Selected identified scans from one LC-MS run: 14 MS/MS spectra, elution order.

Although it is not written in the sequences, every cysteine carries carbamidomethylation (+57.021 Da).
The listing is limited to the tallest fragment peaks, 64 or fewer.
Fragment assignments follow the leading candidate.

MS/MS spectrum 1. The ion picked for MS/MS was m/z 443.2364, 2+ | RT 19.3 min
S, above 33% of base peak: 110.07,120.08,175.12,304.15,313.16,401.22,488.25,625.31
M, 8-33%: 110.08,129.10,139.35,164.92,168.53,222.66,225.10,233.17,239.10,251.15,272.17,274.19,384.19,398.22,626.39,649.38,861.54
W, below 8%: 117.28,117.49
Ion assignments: 110.07: immonium H, 120.08: immonium F, 175.12: y1, 225.10: internal HS, 233.17: a2, 251.15: internal LH, 304.15: y5-H2O(2+), 313.16: y5(2+), 384.19: y3-NH3, 398.22: b3, 401.22: y3, 488.25: y4, 625.31: y5
Assignment: FLHSPER [highly likely]
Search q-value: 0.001
Residues the ladder does not order: F1-L2, P5-E6

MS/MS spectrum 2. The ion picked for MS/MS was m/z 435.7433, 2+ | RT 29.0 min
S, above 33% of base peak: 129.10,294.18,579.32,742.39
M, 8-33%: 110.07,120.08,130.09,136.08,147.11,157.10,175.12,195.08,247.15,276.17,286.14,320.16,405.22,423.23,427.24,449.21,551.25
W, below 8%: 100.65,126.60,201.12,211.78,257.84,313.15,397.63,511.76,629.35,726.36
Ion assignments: 120.08: immonium F, 129.10: y1-H2O, 130.09: y1-NH3, 136.08: immonium Y, 147.11: y1, 157.10: internal GV, 276.17: y2-H2O, 286.14: internal GVE, 294.18: y2, 320.16: internal YGV, 405.22: y3-H2O, 423.23: y3, 427.24: precursor-NH3(2+), 449.21: internal YGVE, 579.32: y5, 742.39: y6
Assignment: KYGVEFK [almost certain]
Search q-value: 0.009
Residues the ladder does not order: G3-V4

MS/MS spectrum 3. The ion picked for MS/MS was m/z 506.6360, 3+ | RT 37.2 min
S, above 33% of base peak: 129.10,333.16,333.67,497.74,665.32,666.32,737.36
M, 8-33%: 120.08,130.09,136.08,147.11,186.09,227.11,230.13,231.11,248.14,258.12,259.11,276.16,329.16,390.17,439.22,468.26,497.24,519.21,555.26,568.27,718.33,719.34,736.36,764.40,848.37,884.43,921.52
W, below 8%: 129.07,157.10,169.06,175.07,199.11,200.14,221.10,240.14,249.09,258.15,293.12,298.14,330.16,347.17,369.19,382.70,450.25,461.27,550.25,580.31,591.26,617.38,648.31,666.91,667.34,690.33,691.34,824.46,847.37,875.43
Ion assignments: 129.10: y1-H2O, 130.09: y1-NH3, 147.11: y1, 169.06: b2-NH3, 186.09: b2, 450.25: y4-H2O, 461.27: y9(2+), 468.26: y4, 617.38: y12(2+), 666.91: y13(2+), 921.52: y9
Assignment: GQVLAKPGSIVPHSK [highly likely]
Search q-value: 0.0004
Residues the ladder does not order: G1-Q2, L4-K6, P7-V11, P12-S14
Looks chimeric with: QFAPEYEK, charge 2, m/z 506.25; its peaks: 347.17: b3, 439.22: y3, 568.27: y4, 665.32: y5, 736.36: y6

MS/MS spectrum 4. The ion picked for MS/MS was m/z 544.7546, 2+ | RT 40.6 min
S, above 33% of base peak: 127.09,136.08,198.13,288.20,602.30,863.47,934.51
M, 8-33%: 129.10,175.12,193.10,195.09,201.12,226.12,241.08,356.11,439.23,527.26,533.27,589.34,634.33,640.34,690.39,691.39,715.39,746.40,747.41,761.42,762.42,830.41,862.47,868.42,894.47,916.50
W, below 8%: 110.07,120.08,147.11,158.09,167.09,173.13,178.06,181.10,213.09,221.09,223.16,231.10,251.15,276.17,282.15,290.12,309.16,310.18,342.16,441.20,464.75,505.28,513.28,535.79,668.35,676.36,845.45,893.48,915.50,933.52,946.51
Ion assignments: 136.08: immonium Y, 158.09: y1-NH3, 175.12: y1, 231.10: a2, 241.08: b2-H2O, 276.17: y2, 356.11: b3-H2O, 439.23: y3, 602.30: y4, 715.39: y5, 830.41: y6
Assignment: EEDIYYTR [almost certain]
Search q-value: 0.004
Residues the ladder does not order: none

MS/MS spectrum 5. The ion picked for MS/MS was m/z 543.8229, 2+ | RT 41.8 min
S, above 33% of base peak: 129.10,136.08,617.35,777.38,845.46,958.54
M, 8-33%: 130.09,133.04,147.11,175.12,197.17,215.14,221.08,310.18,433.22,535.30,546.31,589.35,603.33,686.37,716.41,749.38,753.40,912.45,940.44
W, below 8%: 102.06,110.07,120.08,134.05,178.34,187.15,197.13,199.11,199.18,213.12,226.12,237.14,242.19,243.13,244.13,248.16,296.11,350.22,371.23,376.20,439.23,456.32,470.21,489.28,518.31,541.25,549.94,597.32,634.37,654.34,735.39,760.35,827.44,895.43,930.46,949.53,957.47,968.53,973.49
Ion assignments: 102.06: immonium E, 175.12: y1, 242.19: b2, 371.23: b3, 376.20: y3, 489.28: y4, 535.30: precursor-NH3(2+), 603.33: y5, 716.41: y6, 827.44: y7-H2O, 845.46: y7, 958.54: y8
Assignment: KIEINLSNR [almost certain]
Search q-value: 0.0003
Residues the ladder does not order: S7-N8
Looks chimeric with: RFEIACYK, charge 2, m/z 543.78; its peaks: 147.11: y1, 310.18: y2, 433.22: b3, 541.25: y4, 546.31: b4, 617.35: b5, 654.34: y5, 777.38: b6

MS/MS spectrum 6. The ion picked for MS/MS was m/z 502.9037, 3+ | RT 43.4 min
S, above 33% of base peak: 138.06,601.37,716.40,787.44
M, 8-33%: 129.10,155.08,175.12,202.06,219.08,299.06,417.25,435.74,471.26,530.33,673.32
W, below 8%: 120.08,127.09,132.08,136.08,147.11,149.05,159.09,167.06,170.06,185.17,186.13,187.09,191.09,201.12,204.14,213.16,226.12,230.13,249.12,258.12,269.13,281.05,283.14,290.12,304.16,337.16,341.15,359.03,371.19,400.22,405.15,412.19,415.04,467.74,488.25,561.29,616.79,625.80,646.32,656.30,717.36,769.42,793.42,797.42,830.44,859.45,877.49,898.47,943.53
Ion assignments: 120.08: immonium F, 129.10: y1-H2O, 147.11: y1, 159.09: immonium W, 186.13: y2-H2O, 204.14: y2, 230.13: a2, 258.12: b2, 337.16: y6(2+), 656.30: y6-NH3, 673.32: y6
Assignment: AWEFDGKPEENGK [highly likely]
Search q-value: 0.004
Residues the ladder does not order: A1-W2, E3-K7, P8-N11

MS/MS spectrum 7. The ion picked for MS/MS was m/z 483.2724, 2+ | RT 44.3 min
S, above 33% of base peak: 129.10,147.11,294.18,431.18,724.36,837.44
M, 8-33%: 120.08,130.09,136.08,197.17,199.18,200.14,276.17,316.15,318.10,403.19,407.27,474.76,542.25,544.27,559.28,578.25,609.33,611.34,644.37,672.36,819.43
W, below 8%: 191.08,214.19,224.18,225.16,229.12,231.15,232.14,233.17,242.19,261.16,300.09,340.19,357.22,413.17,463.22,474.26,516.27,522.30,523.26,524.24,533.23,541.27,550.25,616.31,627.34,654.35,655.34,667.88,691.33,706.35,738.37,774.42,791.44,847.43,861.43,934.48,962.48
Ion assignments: 120.08: immonium F, 129.10: y1-H2O, 130.09: y1-NH3, 147.11: y1, 214.19: a2, 224.18: b2-H2O, 225.16: b2-NH3, 229.12: internal LD, 233.17: internal LF-CO, 242.19: b2, 261.16: internal LF, 276.17: y2-H2O, 294.18: y2, 300.09: internal DSD-H2O, 316.15: internal LDS, 318.10: internal DSD, 340.19: b3-NH3, 357.22: b3, 407.27: y3, 431.18: internal LDSD, 463.22: internal SDLF, 474.76: precursor-NH3(2+), 522.30: y4, 541.27: b5-H2O, 542.25: b5-NH3, 559.28: b5, 609.33: y5, 644.37: a6, 654.35: b6-H2O, 655.34: b6-NH3, 672.36: b6, 706.35: y6-H2O, 724.36: y6, 791.44: a7, 819.43: b7, 837.44: y7
Assignment: KLDSDLFK [almost certain]
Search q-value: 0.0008
Residues the ladder does not order: none

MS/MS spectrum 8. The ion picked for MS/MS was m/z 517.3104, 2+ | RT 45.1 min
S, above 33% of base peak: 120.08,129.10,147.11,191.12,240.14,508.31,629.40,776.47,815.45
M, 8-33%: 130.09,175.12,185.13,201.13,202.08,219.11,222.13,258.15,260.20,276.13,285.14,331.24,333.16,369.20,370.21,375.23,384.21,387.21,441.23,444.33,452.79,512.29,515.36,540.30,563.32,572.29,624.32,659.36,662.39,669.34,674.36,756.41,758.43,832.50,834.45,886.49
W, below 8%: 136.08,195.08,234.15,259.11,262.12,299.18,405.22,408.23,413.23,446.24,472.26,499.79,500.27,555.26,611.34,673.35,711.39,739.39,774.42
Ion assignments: 120.08: immonium F, 129.10: y1-H2O, 130.09: y1-NH3, 147.11: y1, 185.13: internal AL, 240.14: b2-H2O, 258.15: b2, 260.20: y2, 262.12: internal FN, 299.18: internal NAL, 331.24: y3, 333.16: internal FNA, 370.21: internal NALA, 387.21: b3-H2O, 405.22: b3, 446.24: internal FNAL, 452.79: y8(2+), 508.31: precursor-H2O(2+), 515.36: y5, 572.29: b5-H2O, 629.40: y6, 756.41: b7-H2O, 774.42: b7, 776.47: y7
Assignment: EKFNALALK [almost certain]
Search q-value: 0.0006
Residues the ladder does not order: A5-L6

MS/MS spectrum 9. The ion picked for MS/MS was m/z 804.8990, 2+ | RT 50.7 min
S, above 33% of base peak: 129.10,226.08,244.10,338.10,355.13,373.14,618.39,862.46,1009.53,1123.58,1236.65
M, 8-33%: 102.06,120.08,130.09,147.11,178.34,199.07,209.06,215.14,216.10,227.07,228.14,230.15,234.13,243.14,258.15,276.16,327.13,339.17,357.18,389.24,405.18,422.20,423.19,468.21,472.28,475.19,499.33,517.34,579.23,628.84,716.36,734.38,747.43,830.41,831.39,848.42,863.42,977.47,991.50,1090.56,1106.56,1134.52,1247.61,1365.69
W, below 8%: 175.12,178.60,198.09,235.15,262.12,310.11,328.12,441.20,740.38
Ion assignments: 102.06: a1, 120.08: immonium F, 129.10: y1-H2O, 130.09: y1-NH3, 147.11: y1, 215.14: internal EL-CO, 216.10: a2, 226.08: b2-H2O, 227.07: b2-NH3, 228.14: internal LN, 230.15: internal TK, 234.13: internal NF-CO, 243.14: internal EL, 244.10: b2, 258.15: y2-H2O, 262.12: internal NF, 276.16: y2, 339.17: internal NEL-H2O, 355.13: b3-H2O, 357.18: internal NEL, 373.14: b3, 389.24: y3, 468.21: b4-H2O, 472.28: internal ETKL, 499.33: y4-H2O, 517.34: y4, 618.39: y5, 740.38: y12(2+), 747.43: y6, 862.46: y7, 1009.53: y8, 1106.56: y9-NH3, 1123.58: y9, 1236.65: y10, 1365.69: y11
Assignment: ENELNFDETKLEK [almost certain]
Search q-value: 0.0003
Residues the ladder does not order: none

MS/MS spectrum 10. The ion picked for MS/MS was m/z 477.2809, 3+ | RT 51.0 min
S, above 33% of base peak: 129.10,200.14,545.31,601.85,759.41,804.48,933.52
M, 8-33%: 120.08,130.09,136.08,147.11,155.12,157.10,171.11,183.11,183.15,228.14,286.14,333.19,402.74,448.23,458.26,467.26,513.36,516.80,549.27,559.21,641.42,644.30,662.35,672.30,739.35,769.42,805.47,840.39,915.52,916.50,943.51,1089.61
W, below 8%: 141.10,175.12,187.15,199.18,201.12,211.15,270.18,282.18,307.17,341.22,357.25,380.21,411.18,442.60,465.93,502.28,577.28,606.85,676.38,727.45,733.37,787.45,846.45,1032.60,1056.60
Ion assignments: 129.10: y1-H2O, 130.09: y1-NH3, 136.08: immonium Y, 147.11: y1, 157.10: internal GV, 171.11: internal LG, 183.15: internal PI-CO, 200.14: a2, 211.15: internal PI, 228.14: b2, 270.18: internal LGV, 286.14: internal GVE, 341.22: b3, 357.25: y3, 402.74: y6(2+), 458.26: y7-H2O(2+), 467.26: y7(2+), 513.36: y4, 516.80: y8(2+), 545.31: y9(2+), 577.28: internal EYQR, 601.85: y10(2+), 641.42: y5, 787.45: y6-NH3, 804.48: y6, 915.52: y7-H2O, 916.50: y7-NH3, 933.52: y7, 1032.60: y8, 1089.61: y9
Assignment: NLLGVEYQRPIK [almost certain]
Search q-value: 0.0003
Residues the ladder does not order: N1-L2, P10-I11
Looks chimeric with: HGFCGIPITDTGR, charge 3, m/z 477.57; its peaks: 175.12: y1, 333.19: y3, 549.27: y5, 662.35: y6, 672.30: b6, 759.41: y7

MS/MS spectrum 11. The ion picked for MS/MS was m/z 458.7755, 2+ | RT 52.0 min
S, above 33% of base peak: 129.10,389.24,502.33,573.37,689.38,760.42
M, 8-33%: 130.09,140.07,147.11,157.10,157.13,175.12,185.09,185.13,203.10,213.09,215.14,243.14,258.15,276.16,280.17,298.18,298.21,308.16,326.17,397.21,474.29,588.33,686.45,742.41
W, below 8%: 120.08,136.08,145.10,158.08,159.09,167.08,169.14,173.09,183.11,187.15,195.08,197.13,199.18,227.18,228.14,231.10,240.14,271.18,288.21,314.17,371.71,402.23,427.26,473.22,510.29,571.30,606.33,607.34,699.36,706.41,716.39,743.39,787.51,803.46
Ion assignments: 129.10: y1-H2O, 130.09: y1-NH3, 147.11: y1, 203.10: a2, 213.09: b2-H2O, 231.10: b2, 258.15: y2-H2O, 276.16: y2, 298.21: internal IAI, 326.17: b3-H2O, 389.24: y3, 397.21: b4-H2O, 427.26: internal AILE, 502.33: y4, 510.29: b5-H2O, 573.37: y5, 686.45: y6, 787.51: y7
Assignment: ETIAILEK [almost certain]
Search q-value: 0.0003
Residues the ladder does not order: none

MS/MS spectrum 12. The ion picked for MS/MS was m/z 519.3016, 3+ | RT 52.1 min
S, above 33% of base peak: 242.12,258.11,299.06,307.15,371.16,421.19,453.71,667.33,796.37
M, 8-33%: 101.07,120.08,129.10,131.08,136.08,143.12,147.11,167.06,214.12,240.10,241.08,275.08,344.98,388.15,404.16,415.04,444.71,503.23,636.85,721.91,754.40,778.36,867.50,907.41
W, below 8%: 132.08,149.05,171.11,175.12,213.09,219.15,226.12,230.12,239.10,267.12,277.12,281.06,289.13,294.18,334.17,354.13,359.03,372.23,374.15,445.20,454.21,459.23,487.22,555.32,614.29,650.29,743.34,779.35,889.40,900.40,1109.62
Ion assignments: 129.10: y1-H2O, 136.08: immonium Y, 143.12: a2, 147.11: y1, 171.11: b2, 555.32: y9(2+), 636.85: y10(2+), 721.91: y12(2+)
Assignment: IGLYSYDKDLLKK [highly likely]
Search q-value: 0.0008
Residues the ladder does not order: S5-K12

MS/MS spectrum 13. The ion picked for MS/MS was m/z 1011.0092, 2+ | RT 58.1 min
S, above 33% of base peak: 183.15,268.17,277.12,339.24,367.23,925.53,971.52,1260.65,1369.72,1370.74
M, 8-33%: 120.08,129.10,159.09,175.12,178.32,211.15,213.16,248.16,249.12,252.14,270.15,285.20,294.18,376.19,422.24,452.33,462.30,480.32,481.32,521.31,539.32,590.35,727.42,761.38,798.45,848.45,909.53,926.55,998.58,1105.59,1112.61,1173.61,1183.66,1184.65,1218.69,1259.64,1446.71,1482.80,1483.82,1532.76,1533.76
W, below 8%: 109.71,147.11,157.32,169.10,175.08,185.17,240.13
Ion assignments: 120.08: immonium F, 159.09: immonium W, 175.12: y1, 249.12: a2, 277.12: b2, 376.19: b3, 761.38: y6, 971.52: y8, 1259.64: y11, 1260.65: b11, 1532.76: y13, 1533.76: y13 M+1
Assignment: FEVISWSSNPLSEEQIR [highly likely]
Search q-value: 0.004
Residues the ladder does not order: F1-E2, S5-W6, S7-N9, P10-L11, S12-I16

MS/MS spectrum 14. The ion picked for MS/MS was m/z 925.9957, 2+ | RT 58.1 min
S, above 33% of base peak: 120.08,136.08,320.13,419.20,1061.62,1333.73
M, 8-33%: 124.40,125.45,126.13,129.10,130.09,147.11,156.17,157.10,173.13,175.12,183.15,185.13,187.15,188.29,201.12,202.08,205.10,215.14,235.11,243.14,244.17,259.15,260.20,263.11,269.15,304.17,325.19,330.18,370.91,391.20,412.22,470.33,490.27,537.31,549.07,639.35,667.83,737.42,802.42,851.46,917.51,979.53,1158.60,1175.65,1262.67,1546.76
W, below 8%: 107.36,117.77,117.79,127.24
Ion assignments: 120.08: immonium F, 129.10: y1-H2O, 130.09: y1-NH3, 136.08: immonium Y, 147.11: y1, 260.20: y2, 304.17: internal FGV, 320.13: internal DFG, 325.19: internal NPI, 391.20: a4, 412.22: internal SNPI, 419.20: b4, 537.31: y4, 737.42: y6, 851.46: y7, 1175.65: y10, 1262.67: y11, 1333.73: y12
Assignment: VDFGVASNPINSLNYIK [almost certain]
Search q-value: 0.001
Residues the ladder does not order: V1-G4, N8-I10, S12-L13, N14-Y15

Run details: Enzyme used for proteolysis: trypsin. MS2 spectra: HCD, acquired on Orbitrap Fusion Lumos.